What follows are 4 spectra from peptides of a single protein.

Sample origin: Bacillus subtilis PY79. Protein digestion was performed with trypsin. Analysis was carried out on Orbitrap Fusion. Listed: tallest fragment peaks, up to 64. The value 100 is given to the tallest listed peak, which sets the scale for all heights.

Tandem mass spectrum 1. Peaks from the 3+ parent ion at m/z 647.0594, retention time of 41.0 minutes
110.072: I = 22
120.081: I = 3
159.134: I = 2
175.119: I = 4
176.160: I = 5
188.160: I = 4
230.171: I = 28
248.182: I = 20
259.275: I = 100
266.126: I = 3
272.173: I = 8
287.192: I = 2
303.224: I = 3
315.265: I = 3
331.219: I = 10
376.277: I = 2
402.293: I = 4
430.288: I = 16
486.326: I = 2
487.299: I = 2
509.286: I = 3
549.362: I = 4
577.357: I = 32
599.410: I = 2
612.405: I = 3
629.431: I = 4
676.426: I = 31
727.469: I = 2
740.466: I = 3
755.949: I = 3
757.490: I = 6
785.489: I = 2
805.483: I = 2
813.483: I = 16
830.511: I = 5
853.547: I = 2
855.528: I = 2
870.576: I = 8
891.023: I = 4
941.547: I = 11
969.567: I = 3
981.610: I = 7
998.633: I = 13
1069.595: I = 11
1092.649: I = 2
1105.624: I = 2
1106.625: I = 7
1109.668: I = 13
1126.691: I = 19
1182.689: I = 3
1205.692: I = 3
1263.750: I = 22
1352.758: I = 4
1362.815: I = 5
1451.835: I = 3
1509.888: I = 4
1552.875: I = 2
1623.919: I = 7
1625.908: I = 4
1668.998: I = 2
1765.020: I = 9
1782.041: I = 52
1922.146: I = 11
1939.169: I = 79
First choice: [TMT6plex]-TVFVHQQLQK[TMT6plex]PR (confident, 99%)
Peak annotations: {"y1": 175.12, "y2": 272.17, "y3": 629.43, "y4": 757.49, "y5": 870.58, "y6": 998.63, "y7": 1126.69, "y8": 1263.75, "y9": 1362.82, "y10": 1509.89, "b1": 331.22, "b2": 430.29, "b3": 577.36, "b4": 676.43, "b5": 813.48, "b6": 941.55, "b7": 1069.60, "b8": 1182.69, "y3-NH3": 612.41, "y4-NH3": 740.47, "y5-NH3": 853.55, "y6-NH3": 981.61, "y7-NH3": 1109.67, "a1": 303.22, "a2": 402.29, "a3": 549.36, "a5": 785.49, "p": 1939.17, "int(HQ)": 266.13, "int(QK[TMT6plex])": 486.33, "int(LQK[TMT6plex])": 599.41, "int(QLQK[TMT6plex])": 727.47, "H immonium": 110.07, "F immonium": 120.08, "intact tag": 230.17}

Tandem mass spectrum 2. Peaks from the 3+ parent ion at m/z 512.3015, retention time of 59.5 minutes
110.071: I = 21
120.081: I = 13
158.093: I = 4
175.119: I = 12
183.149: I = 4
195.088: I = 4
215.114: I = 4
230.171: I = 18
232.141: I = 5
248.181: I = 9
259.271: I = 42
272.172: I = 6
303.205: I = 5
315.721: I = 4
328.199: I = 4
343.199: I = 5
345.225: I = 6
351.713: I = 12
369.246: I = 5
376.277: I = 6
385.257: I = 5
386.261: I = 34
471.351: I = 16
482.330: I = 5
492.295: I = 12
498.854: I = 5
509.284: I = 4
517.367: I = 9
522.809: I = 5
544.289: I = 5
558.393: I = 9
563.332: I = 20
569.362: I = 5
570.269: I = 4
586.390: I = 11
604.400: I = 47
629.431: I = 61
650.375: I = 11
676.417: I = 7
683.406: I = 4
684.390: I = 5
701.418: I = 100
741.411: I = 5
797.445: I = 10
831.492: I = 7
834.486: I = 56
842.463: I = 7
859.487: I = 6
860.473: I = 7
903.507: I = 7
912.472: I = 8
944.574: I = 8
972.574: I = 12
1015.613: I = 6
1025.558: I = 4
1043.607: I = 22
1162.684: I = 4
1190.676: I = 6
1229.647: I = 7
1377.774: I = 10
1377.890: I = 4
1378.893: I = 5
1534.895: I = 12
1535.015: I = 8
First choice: [TMT6plex]-RLSDGTLAFIGR (confident, 99%)
Peak annotations: {"y1": 175.12, "y2": 232.14, "y3": 345.23, "y4": 492.30, "y5": 563.33, "y6": 676.42, "y8": 834.49, "b3": 586.39, "b4": 701.42, "b6": 859.49, "b7": 972.57, "b8": 1043.61, "b9": 1190.68, "y1-NH3": 158.09, "y2-NH3": 215.11, "y3-NH3": 328.20, "b2-NH3": 482.33, "b3-NH3": 569.36, "b4-H2O": 683.41, "b4-NH3": 684.39, "b5-NH3": 741.41, "b6-NH3": 842.46, "a3": 558.39, "a6": 831.49, "a7": 944.57, "a8": 1015.61, "a9": 1162.68, "p": 1534.90, "int(GTLA)": 343.20, "F immonium": 120.08, "intact tag": 230.17}

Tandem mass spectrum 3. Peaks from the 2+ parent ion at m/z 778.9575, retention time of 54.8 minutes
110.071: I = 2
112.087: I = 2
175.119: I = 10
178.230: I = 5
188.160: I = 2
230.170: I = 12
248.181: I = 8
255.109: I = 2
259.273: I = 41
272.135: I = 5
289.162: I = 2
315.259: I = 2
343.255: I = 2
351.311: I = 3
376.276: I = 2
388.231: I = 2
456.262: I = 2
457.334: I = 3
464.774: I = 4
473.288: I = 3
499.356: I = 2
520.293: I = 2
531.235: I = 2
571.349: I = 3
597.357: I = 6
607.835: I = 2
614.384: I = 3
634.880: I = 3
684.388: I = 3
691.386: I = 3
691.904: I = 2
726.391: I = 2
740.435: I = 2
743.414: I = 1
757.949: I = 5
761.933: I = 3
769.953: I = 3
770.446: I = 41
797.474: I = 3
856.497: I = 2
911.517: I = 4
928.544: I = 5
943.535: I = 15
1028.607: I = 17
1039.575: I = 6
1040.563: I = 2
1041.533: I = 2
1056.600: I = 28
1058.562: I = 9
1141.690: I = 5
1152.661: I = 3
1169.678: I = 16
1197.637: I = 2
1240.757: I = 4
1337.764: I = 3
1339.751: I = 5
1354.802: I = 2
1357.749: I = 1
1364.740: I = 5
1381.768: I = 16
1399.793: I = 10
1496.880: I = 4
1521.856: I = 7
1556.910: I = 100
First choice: [TMT6plex]-LRDSLNQLVNR (confident, 99%)
Peak annotations: {"y1": 175.12, "y2": 289.16, "y3": 388.23, "y6": 743.41, "y7": 856.50, "y8": 943.54, "y9": 1058.56, "y10++": 607.84, "b1": 343.26, "b2": 499.36, "b3": 614.38, "b6": 928.54, "b6++": 464.77, "b7": 1056.60, "b8": 1169.68, "b9++": 634.88, "b10++": 691.90, "y2-NH3": 272.14, "y6-NH3": 726.39, "y9-NH3": 1041.53, "y10-NH3": 1197.64, "b3-NH3": 597.36, "b4-NH3": 684.39, "b5-NH3": 797.47, "b6-NH3": 911.52, "b6-NH3++": 456.26, "b7-NH3": 1039.58, "b7-NH3++": 520.29, "b8-NH3": 1152.66, "a1": 315.26, "a7": 1028.61, "a8": 1141.69, "p-H2O++": 769.95, "p-NH3++": 770.45, "p": 1556.91, "R-NH3 immonium": 112.09, "intact tag": 230.17}

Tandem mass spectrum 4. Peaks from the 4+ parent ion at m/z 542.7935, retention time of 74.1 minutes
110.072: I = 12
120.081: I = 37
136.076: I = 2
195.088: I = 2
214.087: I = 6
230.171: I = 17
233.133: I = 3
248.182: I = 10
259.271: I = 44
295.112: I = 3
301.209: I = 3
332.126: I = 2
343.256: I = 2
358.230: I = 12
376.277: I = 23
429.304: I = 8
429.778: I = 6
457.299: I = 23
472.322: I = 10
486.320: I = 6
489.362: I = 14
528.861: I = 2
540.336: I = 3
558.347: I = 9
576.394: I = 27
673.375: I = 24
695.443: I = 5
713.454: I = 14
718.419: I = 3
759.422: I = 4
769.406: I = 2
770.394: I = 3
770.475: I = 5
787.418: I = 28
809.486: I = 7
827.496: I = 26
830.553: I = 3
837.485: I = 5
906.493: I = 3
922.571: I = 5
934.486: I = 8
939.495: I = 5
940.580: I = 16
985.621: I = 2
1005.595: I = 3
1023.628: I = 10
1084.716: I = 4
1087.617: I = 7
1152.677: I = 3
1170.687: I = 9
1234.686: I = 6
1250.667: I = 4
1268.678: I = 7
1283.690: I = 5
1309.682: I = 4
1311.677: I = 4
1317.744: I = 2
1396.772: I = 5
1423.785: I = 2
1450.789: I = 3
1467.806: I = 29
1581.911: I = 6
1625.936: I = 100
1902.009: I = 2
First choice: [TMT6plex]-AGVTDNFFM[Oxidation]IGGHSLK[TMT6plex] (confident, 99%)
Peak annotations: {"y1": 376.28, "y2": 489.36, "y3": 576.39, "y4": 713.45, "y5": 770.48, "y6": 827.50, "y7": 940.58, "y8": 1087.62, "y9": 1234.69, "b1": 301.21, "b2": 358.23, "b3": 457.30, "b4": 558.35, "b5": 673.38, "b6": 787.42, "b7": 934.49, "y4-H2O": 695.44, "y6-H2O": 809.49, "y7-H2O": 922.57, "y9-CH4SO": 1170.69, "b4-H2O": 540.34, "b6-H2O": 769.41, "b6-NH3": 770.39, "a3": 429.30, "a6": 759.42, "a7": 906.49, "int(GH)": 195.09, "int(FM[Oxidation])": 295.11, "H immonium": 110.07, "F immonium": 120.08, "intact tag": 230.17}

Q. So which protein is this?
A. Surfactin synthase subunit 2 (srfAB, Q04747).